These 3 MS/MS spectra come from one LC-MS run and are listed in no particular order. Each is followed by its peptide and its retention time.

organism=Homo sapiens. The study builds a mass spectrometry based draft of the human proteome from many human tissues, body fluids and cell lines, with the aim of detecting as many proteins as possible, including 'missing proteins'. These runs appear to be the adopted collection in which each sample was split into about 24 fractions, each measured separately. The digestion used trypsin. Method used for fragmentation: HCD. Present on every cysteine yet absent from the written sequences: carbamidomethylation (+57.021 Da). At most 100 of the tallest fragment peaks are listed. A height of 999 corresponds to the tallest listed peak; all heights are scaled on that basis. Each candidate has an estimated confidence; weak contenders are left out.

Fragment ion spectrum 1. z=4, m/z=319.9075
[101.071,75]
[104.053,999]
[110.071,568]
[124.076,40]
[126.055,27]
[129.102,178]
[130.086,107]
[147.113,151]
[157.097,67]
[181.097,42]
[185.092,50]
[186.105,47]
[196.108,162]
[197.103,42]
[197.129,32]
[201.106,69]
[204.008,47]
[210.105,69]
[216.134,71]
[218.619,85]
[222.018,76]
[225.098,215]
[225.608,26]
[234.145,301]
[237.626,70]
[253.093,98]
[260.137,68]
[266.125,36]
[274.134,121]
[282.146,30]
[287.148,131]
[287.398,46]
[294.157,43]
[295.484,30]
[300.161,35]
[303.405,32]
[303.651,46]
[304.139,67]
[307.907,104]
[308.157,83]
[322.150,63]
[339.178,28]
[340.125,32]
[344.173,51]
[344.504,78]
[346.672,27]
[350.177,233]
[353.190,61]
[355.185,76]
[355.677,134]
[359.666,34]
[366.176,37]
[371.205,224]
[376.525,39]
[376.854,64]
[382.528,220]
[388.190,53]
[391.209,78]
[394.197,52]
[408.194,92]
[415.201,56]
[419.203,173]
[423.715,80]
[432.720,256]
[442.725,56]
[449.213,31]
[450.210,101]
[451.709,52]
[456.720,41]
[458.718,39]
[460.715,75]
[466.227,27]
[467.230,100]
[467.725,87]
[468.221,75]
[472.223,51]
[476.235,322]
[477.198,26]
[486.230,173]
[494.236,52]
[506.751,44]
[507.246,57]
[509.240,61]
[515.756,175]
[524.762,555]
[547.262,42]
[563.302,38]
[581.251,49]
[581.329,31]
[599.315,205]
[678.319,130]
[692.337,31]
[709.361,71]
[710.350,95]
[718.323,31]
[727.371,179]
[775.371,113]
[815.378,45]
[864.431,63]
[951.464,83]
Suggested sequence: MPPSHQLDHSK
Match probability: 0.99
Fragment matches:
147.113,y1
234.145,y2
371.205,y3
186.105,y3++
486.230,y4
599.315,y5
300.161,y5++
727.371,y6
864.431,y7
432.720,y7++
951.464,y8
476.235,y8++
524.762,y9++
350.177,y9+++
382.528,y10+++
287.148,y10++++
129.102,y1-H2O
130.086,y1-NH3
216.134,y2-H2O
353.190,y3-H2O
468.221,y4-H2O
709.361,y6-H2O
710.350,y6-NH3
355.185,y6-H2O++
355.677,y6-NH3++
423.715,y7-H2O++
467.230,y8-H2O++
467.725,y8-NH3++
515.756,y9-H2O++
201.106,a2
157.097,int. PS-CO
185.092,int. PS
197.103,int. SH-CO
225.098,int. SH
253.093,int. DH
266.125,int. HQ
282.146,int. PPS
304.139,int. PSH-H2O
322.150,int. PSH
340.125,int. DHS
366.176,int. LDH
419.203,int. PPSH
450.210,int. PSHQ
494.236,int. HQLD
547.262,int. PPSHQ
678.319,int. PSHQLD
101.071,imm. Q
104.053,imm. M
110.071,imm. H
287.398,y10++++ M+1
Recorded at 22.4 min

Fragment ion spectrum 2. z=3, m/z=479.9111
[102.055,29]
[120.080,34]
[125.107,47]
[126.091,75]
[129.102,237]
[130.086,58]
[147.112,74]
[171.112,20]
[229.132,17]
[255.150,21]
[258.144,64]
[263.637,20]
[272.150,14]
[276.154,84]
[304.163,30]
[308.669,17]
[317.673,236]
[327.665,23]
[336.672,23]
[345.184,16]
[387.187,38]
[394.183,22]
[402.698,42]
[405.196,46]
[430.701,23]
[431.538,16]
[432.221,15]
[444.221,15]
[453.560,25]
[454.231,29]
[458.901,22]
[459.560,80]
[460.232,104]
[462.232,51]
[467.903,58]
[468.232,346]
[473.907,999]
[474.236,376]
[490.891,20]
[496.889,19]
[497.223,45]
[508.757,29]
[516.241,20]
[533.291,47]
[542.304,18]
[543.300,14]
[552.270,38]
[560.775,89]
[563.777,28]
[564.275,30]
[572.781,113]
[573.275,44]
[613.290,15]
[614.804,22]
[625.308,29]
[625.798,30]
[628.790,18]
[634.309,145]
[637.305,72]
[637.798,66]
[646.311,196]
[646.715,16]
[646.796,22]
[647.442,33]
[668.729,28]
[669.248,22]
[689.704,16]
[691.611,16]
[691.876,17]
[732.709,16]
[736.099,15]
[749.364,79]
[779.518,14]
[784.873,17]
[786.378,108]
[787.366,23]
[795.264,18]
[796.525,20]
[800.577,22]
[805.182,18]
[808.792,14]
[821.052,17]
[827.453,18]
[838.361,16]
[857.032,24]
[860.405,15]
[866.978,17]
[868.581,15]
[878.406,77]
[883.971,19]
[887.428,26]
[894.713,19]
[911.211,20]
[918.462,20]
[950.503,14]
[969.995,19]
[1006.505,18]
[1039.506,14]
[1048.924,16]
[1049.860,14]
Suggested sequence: (+42.01)-KFNKEDTKEEK
Match probability: 0.99
Fragment matches:
147.112,y1
276.154,y2
405.196,y3
533.291,y4
317.673,y5++
749.364,y6
878.406,y7
1006.505,y8
560.775,y9++
634.309,y10++
171.112,b1
432.221,b3
345.184,b5++
402.698,b6++
646.311,b10++
129.102,y1-H2O
130.086,y1-NH3
258.144,y2-H2O
387.187,y3-H2O
308.669,y5-H2O++
430.701,y7-H2O++
625.308,y10-H2O++
625.798,y10-NH3++
542.304,b4-H2O
272.150,b4-NH3++
336.672,b5-NH3++
786.378,b6-H2O
787.366,b6-NH3
394.183,b6-NH3++
887.428,b7-H2O
508.757,b8-NH3++
572.781,b9-H2O++
573.275,b9-NH3++
637.305,b10-H2O++
637.798,b10-NH3++
473.907,parent-H2O+++
474.236,parent-NH3+++
102.055,imm. E
120.080,imm. F
Recorded at 22.0 min

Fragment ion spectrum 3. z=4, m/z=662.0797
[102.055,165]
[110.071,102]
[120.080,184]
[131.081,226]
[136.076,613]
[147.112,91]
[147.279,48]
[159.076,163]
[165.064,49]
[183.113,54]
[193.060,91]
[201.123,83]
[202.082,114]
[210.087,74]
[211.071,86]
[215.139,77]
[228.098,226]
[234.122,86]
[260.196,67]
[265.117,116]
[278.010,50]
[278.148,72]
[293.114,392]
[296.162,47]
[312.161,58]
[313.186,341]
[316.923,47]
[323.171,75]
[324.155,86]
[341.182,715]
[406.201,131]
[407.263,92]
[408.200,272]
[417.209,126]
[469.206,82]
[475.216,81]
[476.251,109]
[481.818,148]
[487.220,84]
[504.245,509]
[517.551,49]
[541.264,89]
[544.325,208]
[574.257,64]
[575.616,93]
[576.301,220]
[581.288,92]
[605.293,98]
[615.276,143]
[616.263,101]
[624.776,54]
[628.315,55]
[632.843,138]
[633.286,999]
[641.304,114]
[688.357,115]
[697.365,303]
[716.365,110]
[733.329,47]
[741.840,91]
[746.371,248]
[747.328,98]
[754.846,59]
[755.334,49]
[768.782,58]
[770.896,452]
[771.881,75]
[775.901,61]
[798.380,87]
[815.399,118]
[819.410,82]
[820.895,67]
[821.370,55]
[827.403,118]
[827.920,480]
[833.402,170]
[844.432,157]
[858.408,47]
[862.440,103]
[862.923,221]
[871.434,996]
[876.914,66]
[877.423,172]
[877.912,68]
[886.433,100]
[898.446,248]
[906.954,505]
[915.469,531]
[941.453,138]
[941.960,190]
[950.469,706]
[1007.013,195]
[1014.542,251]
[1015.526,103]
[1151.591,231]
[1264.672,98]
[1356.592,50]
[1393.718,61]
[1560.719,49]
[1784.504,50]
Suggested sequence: (+42.01)-QGLYELSASNFELHVAQGDHFIK
Match probability: 0.99
Fragment matches:
147.112,y1
260.196,y2
407.263,y3
544.325,y4
716.365,y6
844.432,y7
915.469,y8
1014.542,y9
1151.591,y10
576.301,y10++
1264.672,y11
632.843,y11++
1393.718,y12
697.365,y12++
770.896,y13++
827.920,y14++
871.434,y15++
581.288,y15+++
906.954,y16++
950.469,y17++
1007.013,y18++
228.098,b2
341.182,b3
504.245,b4
633.286,b5
746.371,b6
833.402,b7
827.403,y7-NH3
898.446,y8-NH3
688.357,y12-H2O++
819.410,y14-NH3++
862.440,y15-H2O++
862.923,y15-NH3++
941.453,y17-H2O++
941.960,y17-NH3++
210.087,b2-H2O
211.071,b2-NH3
323.171,b3-H2O
324.155,b3-NH3
487.220,b4-NH3
615.276,b5-H2O
616.263,b5-NH3
815.399,b7-H2O
886.433,b8-H2O
313.186,a3
476.251,a4
605.293,a5
131.081,int. SA-CO
159.076,int. SA
183.113,int. LS-H2O
201.123,int. LS
202.082,int. SN
265.117,int. YE-CO
293.114,int. YE
102.055,imm. E
110.071,imm. H
120.080,imm. F
136.076,imm. Y
Recorded at 77.2 min